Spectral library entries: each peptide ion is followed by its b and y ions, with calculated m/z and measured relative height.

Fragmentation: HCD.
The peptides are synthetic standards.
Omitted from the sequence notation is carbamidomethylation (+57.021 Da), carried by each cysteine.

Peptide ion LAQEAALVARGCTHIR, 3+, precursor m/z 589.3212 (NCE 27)
175.119 162 y1
185.128 276 b2
313.187 109 b3
442.230 102 b4
450.235 40 y7^2
485.754 108 y8^2
513.267 28 b5
535.288 212 y9^2
584.304 41 b6
591.830 202 y10^2
627.348 445 y11^2
662.867 773 y12^2
727.388 986 y13^2
791.418 999 y14^2
826.936 539 y15^2

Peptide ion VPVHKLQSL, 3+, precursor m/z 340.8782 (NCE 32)
110.071 999 imm. H
132.102 512 y1
197.128 255 b2
219.134 341 y2
347.193 47 y3
363.219 261 y6^2
412.753 74 y7^2
461.279 59 y8^2
588.372 295 y5
725.430 515 y6

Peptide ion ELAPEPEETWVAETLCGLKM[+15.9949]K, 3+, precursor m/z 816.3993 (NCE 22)
147.113 45 y1
243.134 293 b2
268.167 77 y4^2
314.171 279 b3
540.266 30 b5
637.319 35 b6
841.418 24 y14^2
954.466 661 y16^2
1018.987 66 y17^2
1067.513 999 y18^2
1103.032 190 y19^2

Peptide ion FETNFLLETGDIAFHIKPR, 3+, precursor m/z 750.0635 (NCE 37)
175.119 406 y1
272.172 957 y2
277.118 999 b2
325.708 208 y5^2
378.166 193 b3
399.243 182 y6^2
400.267 814 y3
434.761 196 y7^2
491.303 183 y8^2
492.209 154 b4
513.351 714 y4
577.327 218 y10^2
627.851 479 y11^2
639.277 159 b5
650.410 938 y5
692.373 264 y12^2
748.915 263 y13^2
797.478 759 y6
805.457 144 y14^2
868.515 883 y7
981.599 493 y8
1096.626 152 y9
1153.648 509 y10
1254.695 605 y11
1383.738 415 y12
1496.822 275 y13

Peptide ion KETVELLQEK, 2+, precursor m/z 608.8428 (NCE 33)
147.113 246 y1
258.145 650 b2
276.155 329 y2
359.193 113 b3
404.214 413 y3
407.239 25 b7^2
458.261 83 b4
517.298 480 y4
535.790 9 b9^2
587.304 139 b5
630.382 431 y5
700.388 285 b6
759.425 558 y6
813.472 260 b7
858.493 336 y7
941.530 174 b8
959.541 999 y8
1070.573 194 b9
1088.583 632 y9